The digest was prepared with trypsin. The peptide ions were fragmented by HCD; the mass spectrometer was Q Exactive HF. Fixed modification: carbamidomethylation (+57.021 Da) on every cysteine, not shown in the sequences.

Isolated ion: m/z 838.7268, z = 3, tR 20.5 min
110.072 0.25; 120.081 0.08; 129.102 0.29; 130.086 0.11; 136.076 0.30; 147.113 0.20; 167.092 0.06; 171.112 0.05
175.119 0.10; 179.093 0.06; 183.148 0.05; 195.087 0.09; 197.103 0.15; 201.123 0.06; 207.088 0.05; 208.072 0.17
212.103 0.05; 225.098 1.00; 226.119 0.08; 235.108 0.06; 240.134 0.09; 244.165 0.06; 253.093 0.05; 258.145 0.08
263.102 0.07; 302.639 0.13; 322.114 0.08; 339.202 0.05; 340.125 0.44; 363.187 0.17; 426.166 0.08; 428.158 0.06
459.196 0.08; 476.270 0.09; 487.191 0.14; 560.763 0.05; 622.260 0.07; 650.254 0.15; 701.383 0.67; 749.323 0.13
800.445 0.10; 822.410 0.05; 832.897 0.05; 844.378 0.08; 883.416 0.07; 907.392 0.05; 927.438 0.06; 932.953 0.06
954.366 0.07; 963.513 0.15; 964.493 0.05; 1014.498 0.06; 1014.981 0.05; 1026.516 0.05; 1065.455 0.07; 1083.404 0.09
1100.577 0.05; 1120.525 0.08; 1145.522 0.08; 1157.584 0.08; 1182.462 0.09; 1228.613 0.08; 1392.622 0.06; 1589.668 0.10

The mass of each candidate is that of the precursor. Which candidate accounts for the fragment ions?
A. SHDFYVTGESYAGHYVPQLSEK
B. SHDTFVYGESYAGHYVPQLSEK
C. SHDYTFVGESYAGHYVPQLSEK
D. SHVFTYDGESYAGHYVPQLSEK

Best fit: A
Matches (b and y ions) = 20 for A, 14 for B, 14 for C and 13 for D.

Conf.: firm
Fragment assignments: Imm-H at 110.072 | Imm-F at 120.081 | y1-H2O at 129.102 | y1-NH3 at 130.086 | Imm-Y at 136.076 | y1 at 147.113 | internal GH-CO at 167.092 | internal GH at 195.087 | a2 at 197.103 | internal VT at 201.123 | b2-H2O at 207.088 | b2 at 225.098 | internal PQ at 226.119 | internal YA at 235.108 | internal HD at 253.093 | y2-H2O at 258.145 | internal DF at 263.102 | b3-H2O at 322.114 | internal PQL at 339.202 | b3 at 340.125 | y3 at 363.187 | internal DFY at 426.166 | a4 at 459.196 | y4 at 476.270 | b4 at 487.191 | a5 at 622.260 | b5 at 650.254 | y6 at 701.383 | b6 at 749.323 | y7 at 800.445 | y15^2 at 832.897 | y16^2 at 883.416 | b8 at 907.392 | y17^2 at 932.953 | y8 at 963.513 | y18^2 at 1014.498 | y9 at 1100.577 | y20^2 at 1145.522 | y10 at 1157.584 | y11 at 1228.613